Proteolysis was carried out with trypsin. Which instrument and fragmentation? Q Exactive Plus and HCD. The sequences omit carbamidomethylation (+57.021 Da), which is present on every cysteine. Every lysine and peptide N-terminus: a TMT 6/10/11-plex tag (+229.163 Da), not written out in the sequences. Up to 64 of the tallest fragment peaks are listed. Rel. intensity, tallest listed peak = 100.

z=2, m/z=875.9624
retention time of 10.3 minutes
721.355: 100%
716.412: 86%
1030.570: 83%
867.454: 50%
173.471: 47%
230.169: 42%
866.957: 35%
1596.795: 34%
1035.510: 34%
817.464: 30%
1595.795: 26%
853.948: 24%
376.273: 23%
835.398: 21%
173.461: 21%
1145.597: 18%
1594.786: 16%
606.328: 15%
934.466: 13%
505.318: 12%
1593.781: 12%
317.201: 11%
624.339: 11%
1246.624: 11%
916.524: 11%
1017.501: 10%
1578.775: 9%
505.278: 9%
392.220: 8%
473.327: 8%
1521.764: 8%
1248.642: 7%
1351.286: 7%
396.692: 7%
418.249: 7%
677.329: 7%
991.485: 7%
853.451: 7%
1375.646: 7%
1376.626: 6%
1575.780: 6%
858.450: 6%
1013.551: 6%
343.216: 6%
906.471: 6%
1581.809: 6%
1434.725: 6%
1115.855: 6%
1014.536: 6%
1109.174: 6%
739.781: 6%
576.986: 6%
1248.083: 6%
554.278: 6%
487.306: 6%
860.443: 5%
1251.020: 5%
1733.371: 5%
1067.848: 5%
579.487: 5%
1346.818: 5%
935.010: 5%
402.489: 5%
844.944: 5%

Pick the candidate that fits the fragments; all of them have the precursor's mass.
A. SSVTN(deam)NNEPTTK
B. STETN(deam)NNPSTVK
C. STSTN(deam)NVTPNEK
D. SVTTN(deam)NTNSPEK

STSTN(deam)NVTPNEK, candidate C.

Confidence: 99%
Assignments: 721.355 = b5; 716.412 = y4; 1030.570 = y7; 867.454 = precursor-17^2; 230.169 = tag ion; 866.957 = precursor-18^2; 1035.510 = b8; 817.464 = y5; 376.273 = y1; 835.398 = b6; 1145.597 = y8; 606.328 = b4; 934.466 = b7; 505.318 = y2; 317.201 = b1; 916.524 = y6; 1017.501 = b8-18; 505.278 = b3; 418.249 = b2; 1375.646 = b11; 1013.551 = y7-17; 906.471 = a7; 1434.725 = y11; 487.306 = y2-18